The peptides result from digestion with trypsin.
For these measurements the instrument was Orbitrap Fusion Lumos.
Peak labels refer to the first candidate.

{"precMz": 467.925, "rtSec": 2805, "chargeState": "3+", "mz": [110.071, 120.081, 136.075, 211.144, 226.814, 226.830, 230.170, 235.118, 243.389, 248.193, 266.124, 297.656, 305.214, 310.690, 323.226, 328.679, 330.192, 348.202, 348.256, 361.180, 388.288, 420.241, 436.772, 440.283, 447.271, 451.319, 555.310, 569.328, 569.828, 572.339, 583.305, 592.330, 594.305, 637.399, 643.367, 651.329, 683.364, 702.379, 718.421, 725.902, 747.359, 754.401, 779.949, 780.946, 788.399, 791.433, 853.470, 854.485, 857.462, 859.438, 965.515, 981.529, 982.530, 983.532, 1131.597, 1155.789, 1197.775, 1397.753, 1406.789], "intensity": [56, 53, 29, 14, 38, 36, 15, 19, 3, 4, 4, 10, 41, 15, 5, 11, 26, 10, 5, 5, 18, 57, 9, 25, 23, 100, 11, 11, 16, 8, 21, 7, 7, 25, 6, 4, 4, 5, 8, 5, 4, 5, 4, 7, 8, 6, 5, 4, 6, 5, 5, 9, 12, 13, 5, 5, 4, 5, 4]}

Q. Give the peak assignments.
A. {"451.32": "y1+ +K[TMTpro]", "637.40": "y2+ +W", "235.12": "b2+ +HP", "348.20": "b3+ +L", "447.27": "b4+ +V", "594.31": "b5+ +M[Oxidation]", "297.66": "b5++", "651.33": "b6+ +G", "310.69": "y2-NH3++", "791.43": "y4-NH3+", "330.19": "b3-H2O+", "747.36": "b7-H2O+", "110.07": "immonium H", "305.21": "intact tag"}

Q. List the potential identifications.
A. HPLVM[Oxidation]GNWK[TMTpro]
Conf.: very strong

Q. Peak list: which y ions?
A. y1 and y2.